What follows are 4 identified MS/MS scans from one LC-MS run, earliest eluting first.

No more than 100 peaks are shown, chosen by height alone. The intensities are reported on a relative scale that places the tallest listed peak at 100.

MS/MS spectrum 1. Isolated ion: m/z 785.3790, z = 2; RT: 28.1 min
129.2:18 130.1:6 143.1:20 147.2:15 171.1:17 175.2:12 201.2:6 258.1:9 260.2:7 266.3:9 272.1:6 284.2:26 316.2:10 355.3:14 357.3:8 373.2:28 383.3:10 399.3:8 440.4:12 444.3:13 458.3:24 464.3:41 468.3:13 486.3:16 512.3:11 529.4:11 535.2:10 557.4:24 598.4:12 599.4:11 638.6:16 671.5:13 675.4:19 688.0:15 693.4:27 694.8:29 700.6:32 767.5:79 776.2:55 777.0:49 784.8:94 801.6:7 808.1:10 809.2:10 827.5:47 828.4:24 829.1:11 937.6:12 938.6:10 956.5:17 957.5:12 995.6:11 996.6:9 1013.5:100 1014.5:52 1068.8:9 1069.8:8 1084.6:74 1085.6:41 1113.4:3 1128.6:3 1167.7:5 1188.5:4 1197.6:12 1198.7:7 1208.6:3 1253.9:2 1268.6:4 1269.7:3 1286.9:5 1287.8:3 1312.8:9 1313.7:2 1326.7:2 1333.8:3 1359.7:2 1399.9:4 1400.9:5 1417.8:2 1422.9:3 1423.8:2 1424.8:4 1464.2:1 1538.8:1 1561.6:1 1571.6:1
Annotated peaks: [(147.2, "y1 +K"), (284.2, "y2 +H"), (383.3, "y3 +V"), (598.4, "y5 +NT"), (827.5, "y8 +GGD"), (956.5, "y9 +E"), (1013.5, "y10 +G"), (1084.6, "y11 +A"), (1197.6, "y12 +L"), (1312.8, "y13 +D"), (1399.9, "y14 +S"), (700.6, "y14 2+"), (171.1, "b2 +GL"), (258.1, "b3 +S"), (373.2, "b4 +D"), (486.3, "b5 +L"), (557.4, "b6 +A"), (129.2, "y1-H2O"), (266.3, "y2-H2O"), (995.6, "y10-H2O"), (355.3, "b4-H2O"), (468.3, "b5-H2O"), (1268.6, "b14-H2O"), (143.1, "a2"), (458.3, "a5"), (529.4, "a6"), (776.2, "precursor-H2O 2+"), (828.4, "y8 13C"), (957.5, "y9 13C"), (1014.5, "y10 13C"), (1085.6, "y11 13C"), (1198.7, "y12 13C"), (1313.7, "y13 13C"), (1400.9, "y14 13C")]
Candidate: GLSDLAGEGGDNTVHK
Match probability: 99%
Other contenders: none found
Theoretical neutral mass: 1568.7431 Da
Explained intensity: 55%
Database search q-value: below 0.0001
Neutral mass: 1568.743 Da

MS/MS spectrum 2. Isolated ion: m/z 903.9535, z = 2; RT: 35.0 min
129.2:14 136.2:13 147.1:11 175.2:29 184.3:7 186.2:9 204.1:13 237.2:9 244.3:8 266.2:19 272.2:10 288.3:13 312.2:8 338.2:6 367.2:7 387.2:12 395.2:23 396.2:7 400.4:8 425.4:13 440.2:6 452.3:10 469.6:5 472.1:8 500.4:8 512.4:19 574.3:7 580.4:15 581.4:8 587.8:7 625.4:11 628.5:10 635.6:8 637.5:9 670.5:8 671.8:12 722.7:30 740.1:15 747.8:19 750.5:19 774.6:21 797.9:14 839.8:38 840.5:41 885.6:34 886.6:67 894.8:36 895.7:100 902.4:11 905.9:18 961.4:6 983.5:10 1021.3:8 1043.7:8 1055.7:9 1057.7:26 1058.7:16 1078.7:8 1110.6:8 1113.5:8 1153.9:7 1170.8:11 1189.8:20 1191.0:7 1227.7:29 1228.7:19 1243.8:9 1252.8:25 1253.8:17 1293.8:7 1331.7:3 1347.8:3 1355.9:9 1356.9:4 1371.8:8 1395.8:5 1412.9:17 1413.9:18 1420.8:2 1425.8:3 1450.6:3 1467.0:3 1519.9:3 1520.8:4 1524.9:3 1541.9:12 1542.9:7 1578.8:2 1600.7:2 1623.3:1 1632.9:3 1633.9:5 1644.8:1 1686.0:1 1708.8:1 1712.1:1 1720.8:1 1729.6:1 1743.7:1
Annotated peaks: [(175.2, "y1 +R"), (288.3, "y2 +I"), (425.4, "y3 +H"), (512.4, "y4 +S"), (625.4, "y5 +L"), (886.6, "y7 +NF"), (1057.7, "y9 +GN"), (1170.8, "y10 +L"), (1227.7, "y11 +G"), (1355.9, "y12 +Q"), (1412.9, "y13 +G"), (1541.9, "y14 +E"), (839.8, "y15 2+ +H"), (129.2, "b2 +GA"), (266.2, "b3 +H"), (395.2, "b4 +E"), (452.3, "b5 +G"), (580.4, "b6 +Q"), (750.5, "b8 +GL"), (1519.9, "b15"), (1632.9, "b16 +I"), (1153.9, "y10-NH3"), (1395.8, "y13-NH3"), (1524.9, "y14-NH3"), (894.8, "precursor-H2O 2+"), (396.2, "b4 13C"), (1058.7, "y9 13C"), (1228.7, "y11 13C"), (1356.9, "y12 13C"), (1413.9, "y13 13C"), (1542.9, "y14 13C")]
Candidate: GAHEGQGLGNNFLSHIR
Match probability: 99%
Other contenders: none found
Theoretical neutral mass: 1805.8921 Da
Explained intensity: 42%
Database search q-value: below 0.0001
Neutral mass: 1805.892 Da

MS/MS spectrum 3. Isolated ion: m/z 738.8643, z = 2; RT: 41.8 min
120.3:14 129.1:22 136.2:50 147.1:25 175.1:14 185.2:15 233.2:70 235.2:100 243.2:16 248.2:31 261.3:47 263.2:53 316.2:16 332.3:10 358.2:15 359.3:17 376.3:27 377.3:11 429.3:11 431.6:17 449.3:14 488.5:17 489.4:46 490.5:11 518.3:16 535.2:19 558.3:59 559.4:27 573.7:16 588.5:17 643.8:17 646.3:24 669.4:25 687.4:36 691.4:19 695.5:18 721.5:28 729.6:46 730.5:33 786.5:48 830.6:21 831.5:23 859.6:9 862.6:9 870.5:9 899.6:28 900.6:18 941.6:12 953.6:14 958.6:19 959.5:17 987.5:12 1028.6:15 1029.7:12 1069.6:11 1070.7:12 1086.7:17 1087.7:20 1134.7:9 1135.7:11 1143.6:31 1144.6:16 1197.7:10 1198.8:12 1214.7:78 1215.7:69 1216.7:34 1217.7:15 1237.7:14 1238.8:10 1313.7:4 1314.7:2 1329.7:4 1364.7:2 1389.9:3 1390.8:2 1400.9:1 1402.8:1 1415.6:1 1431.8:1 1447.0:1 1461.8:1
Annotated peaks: [(147.1, "y1 +K"), (261.3, "y2 +N"), (332.3, "y3 +A"), (558.3, "y5 +PE"), (687.4, "y6 +E"), (786.5, "y7 +V"), (899.6, "y8 +I"), (1028.6, "y9 +E"), (1143.6, "y10 +D"), (1214.7, "y11 +A"), (263.2, "b2 +YV"), (449.3, "b4 +AD"), (691.4, "b6 +EI"), (129.1, "y1-H2O"), (243.2, "y2-H2O"), (669.4, "y6-H2O"), (316.2, "b3-H2O"), (235.2, "a2"), (729.6, "precursor-H2O 2+"), (559.4, "y5 13C"), (900.6, "y8 13C"), (1029.7, "y9 13C"), (1144.6, "y10 13C"), (1215.7, "y11 13C")]
Candidate: YVADEIVEPEANK
Match probability: 99%
Other contenders: none found
Theoretical neutral mass: 1475.7144 Da
Explained intensity: 48%
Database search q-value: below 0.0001
Neutral mass: 1475.714 Da

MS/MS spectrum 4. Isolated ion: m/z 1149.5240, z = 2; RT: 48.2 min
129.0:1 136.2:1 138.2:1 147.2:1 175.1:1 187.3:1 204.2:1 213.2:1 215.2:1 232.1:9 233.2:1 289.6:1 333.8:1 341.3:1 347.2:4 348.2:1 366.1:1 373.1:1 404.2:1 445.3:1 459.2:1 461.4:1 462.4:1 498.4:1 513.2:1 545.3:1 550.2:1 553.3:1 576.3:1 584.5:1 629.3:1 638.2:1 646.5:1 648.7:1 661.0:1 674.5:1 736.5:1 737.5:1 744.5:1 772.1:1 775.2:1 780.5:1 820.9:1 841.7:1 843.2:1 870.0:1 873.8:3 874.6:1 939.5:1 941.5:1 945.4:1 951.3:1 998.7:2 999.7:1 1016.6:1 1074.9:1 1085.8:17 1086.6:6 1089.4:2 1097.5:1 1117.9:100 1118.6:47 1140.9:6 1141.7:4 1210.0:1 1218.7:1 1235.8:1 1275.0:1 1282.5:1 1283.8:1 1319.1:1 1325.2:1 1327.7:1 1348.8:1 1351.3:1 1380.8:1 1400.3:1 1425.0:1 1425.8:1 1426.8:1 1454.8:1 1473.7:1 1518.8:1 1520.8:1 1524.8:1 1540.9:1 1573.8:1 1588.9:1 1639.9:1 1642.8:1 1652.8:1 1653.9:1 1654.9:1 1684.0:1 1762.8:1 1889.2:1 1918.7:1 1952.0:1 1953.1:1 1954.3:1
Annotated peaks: [(232.1, "y2 +GR"), (347.2, "y3 +D"), (873.8, "y16 2+"), (998.7, "y10-H2O"), (1140.9, "precursor-H2O 2+"), (999.7, "y10-H2O 13C")]
Candidate: LYM[+15.9949]EARPM[+15.9949]EEGLAEAIDDGR
Match probability: 90%
Other contenders: none found
Theoretical neutral mass: 2297.0304 Da
Explained intensity: 11%
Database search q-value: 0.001
Neutral mass: 2297.033 Da

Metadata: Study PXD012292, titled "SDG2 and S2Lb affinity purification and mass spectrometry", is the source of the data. organism=Arabidopsis thaliana. Digestion of the proteins employed trypsin. The instrument was Orbitrap Fusion. Fragments were measured at unit resolution, so match them within 0.5 m/z.